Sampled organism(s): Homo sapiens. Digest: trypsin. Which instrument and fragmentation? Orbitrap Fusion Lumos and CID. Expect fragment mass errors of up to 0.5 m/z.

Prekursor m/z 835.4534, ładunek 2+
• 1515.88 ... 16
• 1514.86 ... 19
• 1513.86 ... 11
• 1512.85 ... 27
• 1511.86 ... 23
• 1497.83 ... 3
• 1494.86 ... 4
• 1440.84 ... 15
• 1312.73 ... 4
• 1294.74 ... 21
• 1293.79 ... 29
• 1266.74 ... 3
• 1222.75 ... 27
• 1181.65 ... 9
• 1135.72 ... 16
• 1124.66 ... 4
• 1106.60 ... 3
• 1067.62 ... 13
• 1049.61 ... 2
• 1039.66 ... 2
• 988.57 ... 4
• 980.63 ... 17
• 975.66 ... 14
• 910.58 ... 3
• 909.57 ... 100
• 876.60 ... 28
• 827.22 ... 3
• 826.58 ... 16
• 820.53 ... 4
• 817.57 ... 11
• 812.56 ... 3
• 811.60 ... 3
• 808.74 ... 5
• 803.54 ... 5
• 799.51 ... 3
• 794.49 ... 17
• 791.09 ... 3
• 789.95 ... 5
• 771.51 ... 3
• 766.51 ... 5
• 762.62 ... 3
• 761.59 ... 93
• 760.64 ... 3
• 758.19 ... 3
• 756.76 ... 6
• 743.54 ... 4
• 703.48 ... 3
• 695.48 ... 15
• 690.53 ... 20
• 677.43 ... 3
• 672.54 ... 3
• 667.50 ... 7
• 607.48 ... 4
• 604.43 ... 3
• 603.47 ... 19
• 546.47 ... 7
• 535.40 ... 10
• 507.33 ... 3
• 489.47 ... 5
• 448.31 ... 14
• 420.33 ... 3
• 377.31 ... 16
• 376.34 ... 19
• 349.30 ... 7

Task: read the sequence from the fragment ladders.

The precursor ion at m/z 835.4534 carries charge 2+, so its neutral mass is 1668.892 Da.

y series (read from the C-terminus; start 19.018, water plus a proton):
y1 376.34: +357.32 = K(+229.16)
y2 489.47: +113.13 = L/I
y3 546.47: +57.00 = G
y4 603.47: +57.00 = G
y5 690.53: +87.06 = S
y6 761.59: +71.06 = A
y7 876.60: +115.01 = D
y8 975.66: +99.06 = V
y9 1135.72: +160.06 = C(+57.02)
y10 1222.75: +87.03 = S
y11 1293.79: +71.04 = A
The gap from the last y ion to the whole peptide (MH+) is 376.11, which corresponds to F with the terminal +229.16

For the b series, read from the N-terminus and start from a proton (1.007):
b1 377.31: +376.30 = F with the terminal +229.16
b2 448.31: +71.00 = A
b3 535.40: +87.09 = S
b4 695.48: +160.08 = C(+57.02)
b5 794.49: +99.01 = V
b6 909.57: +115.08 = D
b7 980.63: +71.06 = A
b8 1067.62: +86.99 = S
b9 1124.66: +57.04 = G
b10 1181.65: +56.99 = G
b11 1294.74: +113.09 = L/I
Delta mass, final b ion to full peptide (MH+ minus water): 357.15 = K(+229.16)

The match is the peptide [+229.1629]-FASC[+57.0215]VDASGGLK[+229.1629]. Its calculated mass is 1668.891 Da. Telling L from I takes more than these masses.

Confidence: confident, 99%
Fragment annotation: {"y1": 376.34, "y2": 489.47, "y3": 546.47, "y4": 603.47, "y5": 690.53, "y6": 761.59, "y7": 876.60, "y8": 975.66, "y9": 1135.72, "y10": 1222.75, "y11": 1293.79, "b1": 377.31, "b2": 448.31, "b3": 535.40, "b4": 695.48, "b5": 794.49, "b6": 909.57, "b7": 980.63, "b8": 1067.62, "b9": 1124.66, "b10": 1181.65, "b11": 1294.74, "y5-H2O": 672.54, "y6-H2O": 743.54, "b4-H2O": 677.43, "b8-H2O": 1049.61, "b9-H2O": 1106.60, "a1": 349.30, "a2": 420.33, "a3": 507.33, "a4": 667.50, "a5": 766.51, "a8": 1039.66, "a11": 1266.74, "parent-H2O(2+)": 826.58, "y4 M+1": 604.43, "y6 M+1": 762.62, "b6 M+1": 910.58}